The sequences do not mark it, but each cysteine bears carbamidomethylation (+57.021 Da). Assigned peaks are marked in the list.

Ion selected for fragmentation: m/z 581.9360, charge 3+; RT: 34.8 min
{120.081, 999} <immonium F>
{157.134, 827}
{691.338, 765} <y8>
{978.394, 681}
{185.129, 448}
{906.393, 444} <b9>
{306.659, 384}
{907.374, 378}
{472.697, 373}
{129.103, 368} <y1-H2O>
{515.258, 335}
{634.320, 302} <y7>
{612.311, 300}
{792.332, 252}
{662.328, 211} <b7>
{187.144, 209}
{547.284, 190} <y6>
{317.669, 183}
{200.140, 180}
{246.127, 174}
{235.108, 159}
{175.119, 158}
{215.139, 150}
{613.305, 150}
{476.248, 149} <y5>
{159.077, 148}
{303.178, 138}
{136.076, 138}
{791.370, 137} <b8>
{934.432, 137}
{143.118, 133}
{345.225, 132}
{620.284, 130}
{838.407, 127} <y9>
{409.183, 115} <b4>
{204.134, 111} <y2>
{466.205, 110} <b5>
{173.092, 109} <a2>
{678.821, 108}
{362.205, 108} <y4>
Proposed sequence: AEAHGPVEDFGSANSAGK, probability 99%
Modifications: none
Molecular formula: C73H110N22O28
Intensity explained: 40%
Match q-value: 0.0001
Source protein: Transitional endoplasmic reticulum ATPase (GL50803_008524, A8BBB7)
Position in protein: 61-78
Likely also present: AIADGDCDGLR (2+), giving y1 at 175.119; b2 at 185.129; y3 at 345.225; y5 at 620.284; y7 at 792.332; y9 at 978.394

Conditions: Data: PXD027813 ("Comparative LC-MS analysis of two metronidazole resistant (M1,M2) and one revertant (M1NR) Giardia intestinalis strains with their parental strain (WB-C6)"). The sample originates from Giardia lamblia ATCC 50803. Sample details: material: trophozoite cells; medium: TYI-S-33; strain: WB-C6; genotype: parental, metronidazole sensitive. The enzyme used for digestion was trypsin. Instrument: Q Exactive Plus; fragmentation: HCD.